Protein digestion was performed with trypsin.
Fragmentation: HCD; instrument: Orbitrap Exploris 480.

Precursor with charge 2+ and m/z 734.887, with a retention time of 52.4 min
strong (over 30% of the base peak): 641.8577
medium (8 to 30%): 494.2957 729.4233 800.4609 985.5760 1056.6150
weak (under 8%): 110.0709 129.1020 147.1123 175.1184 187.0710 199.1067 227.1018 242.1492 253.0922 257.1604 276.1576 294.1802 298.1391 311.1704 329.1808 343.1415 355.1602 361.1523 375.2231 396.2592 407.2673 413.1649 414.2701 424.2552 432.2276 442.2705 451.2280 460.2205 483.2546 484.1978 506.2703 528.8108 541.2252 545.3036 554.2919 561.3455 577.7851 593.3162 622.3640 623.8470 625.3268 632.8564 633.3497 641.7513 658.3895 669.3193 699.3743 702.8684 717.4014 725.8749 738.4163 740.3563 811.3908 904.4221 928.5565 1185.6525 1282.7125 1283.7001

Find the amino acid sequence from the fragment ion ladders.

Precursor m/z 734.887 at 2+ works out to 1467.759 Da neutral mass.

The y series goes from the C-terminus, and its starting value is water plus a proton (19.018):
y1 175.1184: +156.1006 = R
y 545.3036: +370.1852 = a gap (residues unknown)
y 658.3895: +113.0859 = L/I
y 729.4233: +71.0338 = A
y 800.4609: +71.0376 = A
y 928.5565: +128.0956 = K
y 985.5760: +57.0195 = G
y 1056.6150: +71.0390 = A
y 1185.6525: +129.0375 = E
y 1282.7125: +97.0600 = P
Between the last y ion and the whole peptide (MH+): 186.05 = a gap, perhaps A + D, or E + G

Beginning at a proton (1.007), read the b ions from the N-terminus:
b 187.0710: +186.0637 = a gap, perhaps W, or A + D, or E + G
b 413.1649: +226.0939 = a gap, perhaps E + P
b 484.1978: +71.0329 = A
b 541.2252: +57.0274 = G
b 669.3193: +128.0941 = K
b 740.3563: +71.0370 = A
b 811.3908: +71.0345 = A

Combined: [186.0637]PEAGKAAL[370.1852]R. These steps give only the mass of each gap. L stands for leucine or isoleucine, which have the same mass.

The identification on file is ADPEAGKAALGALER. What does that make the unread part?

186.0637 Da is AD, whose residues add up to 186.064.
370.1852 Da is GALE, whose residues add up to 370.185.
Total: 1467.768 Da calculated, 1467.759 Da from the precursor.

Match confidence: 0.90
Explained peaks:
  175.12 y1
  545.30 y5
  658.39 y6
  729.42 y7
  800.46 y8
  928.56 y9
  985.58 y10
  1056.62 y11
  528.81 y11++
  1185.65 y12
  1282.71 y13
  641.86 y13++
  699.37 y14++
  187.07 b2
  413.16 b4
  484.20 b5
  541.23 b6
  669.32 b7
  740.36 b8
  811.39 b9
  632.86 y13-H2O++
  633.35 y13-NH3++
  199.11 internal PE-CO
  227.10 internal PE
  242.15 internal ALG
  257.16 internal AGK
  298.14 internal PEA
  355.16 internal PEAG
  483.25 internal PEAGK
  554.29 internal PEAGKA